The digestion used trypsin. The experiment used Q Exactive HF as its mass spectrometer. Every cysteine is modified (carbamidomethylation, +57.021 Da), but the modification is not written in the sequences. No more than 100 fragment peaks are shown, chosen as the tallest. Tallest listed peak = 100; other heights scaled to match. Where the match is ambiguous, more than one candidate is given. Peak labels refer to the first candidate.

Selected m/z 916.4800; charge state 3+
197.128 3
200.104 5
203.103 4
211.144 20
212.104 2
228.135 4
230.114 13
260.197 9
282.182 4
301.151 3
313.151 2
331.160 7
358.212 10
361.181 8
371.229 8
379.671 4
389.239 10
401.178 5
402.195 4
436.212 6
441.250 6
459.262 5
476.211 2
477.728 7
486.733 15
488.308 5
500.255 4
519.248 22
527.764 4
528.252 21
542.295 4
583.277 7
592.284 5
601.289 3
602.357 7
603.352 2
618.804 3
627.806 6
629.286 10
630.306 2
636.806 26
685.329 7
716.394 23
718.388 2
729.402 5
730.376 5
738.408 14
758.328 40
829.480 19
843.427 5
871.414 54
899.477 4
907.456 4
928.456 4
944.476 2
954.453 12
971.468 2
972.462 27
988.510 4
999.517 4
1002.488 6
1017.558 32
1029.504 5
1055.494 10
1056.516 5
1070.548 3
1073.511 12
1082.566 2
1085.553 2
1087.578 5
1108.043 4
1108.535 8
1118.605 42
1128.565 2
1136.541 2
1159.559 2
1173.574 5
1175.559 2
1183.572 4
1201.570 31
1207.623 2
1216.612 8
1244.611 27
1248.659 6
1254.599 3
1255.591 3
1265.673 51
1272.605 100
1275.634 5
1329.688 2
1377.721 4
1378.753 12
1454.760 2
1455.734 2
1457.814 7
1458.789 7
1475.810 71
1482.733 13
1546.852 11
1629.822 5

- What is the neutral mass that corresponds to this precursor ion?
  By the relation M = (m/z − 1.00728) × 3, M is 2746.418 Da.

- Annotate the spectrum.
  260.197 = y2 +IK, 389.239 = y3 +E, 488.308 = y4 +V, 602.357 = y5 +N, 716.394 = y6 +N, 829.480 = y7 +L, 1017.558 = y9 +TS, 1118.605 = y10 +T, 1265.673 = y11 +F, 1378.753 = y12 +I, 1475.810 = y13 +P, 738.408 = y13^2, 1546.852 = y14 +A, 401.178 = b3 +RED, 629.286 = b5 +VE, 758.328 = b6 +E, 379.671 = b6^2, 871.414 = b7 +I, 436.212 = b7^2, 972.462 = b8 +T, 486.733 = b8^2, 1073.511 = b9 +T, 1201.570 = b10 +Q, 601.289 = b10^2, 1272.605 = b11 +A, 636.806 = b11^2, 685.329 = b12^2 +P, 1482.733 = b13 +I, 1629.822 = b14 +F, 1244.611 = b22^2, 371.229 = y3-H2O, 899.477 = y8-NH3, 1248.659 = y11-NH3, 1457.814 = y13-H2O, 1458.789 = y13-NH3, 729.402 = y13-H2O^2, 954.453 = b8-H2O, 477.728 = b8-H2O^2, 1055.494 = b9-H2O, 528.252 = b9-H2O^2, 1183.572 = b10-H2O, 592.284 = b10-H2O^2, 1254.599 = b11-H2O, 1255.591 = b11-NH3, 627.806 = b11-H2O^2, 907.456 = b16-H2O^2, 1173.574 = a10, 200.104 = internal QA, 203.103 = internal TT, 211.144 = internal PI, 212.104 = internal TQ-H2O, 228.135 = internal LN, 230.114 = internal TQ, 282.182 = internal API, 301.151 = internal TQA, 313.151 = internal TTQ-H2O, 331.160 = internal TTQ, 358.212 = internal PIF, 459.262 = internal PIFT

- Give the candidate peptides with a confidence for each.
  1. REDVEEITTQAPIFTTSLNNVEIK (confidence 0.90)

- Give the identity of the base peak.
  Assignment for m/z 1272.605: b11, i.e. the first 11 residues (REDVEEITTQA), charge 1+.

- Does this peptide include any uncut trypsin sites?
  Cleavage did not occur after R1; the total is 1.

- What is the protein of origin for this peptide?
  Titin (A0A7M7QQV0), residues 1537 to 1560; number of other genes with the same peptide: 8.

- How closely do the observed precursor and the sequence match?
  Expected m/z 916.4748; deviation +5.7 ppm.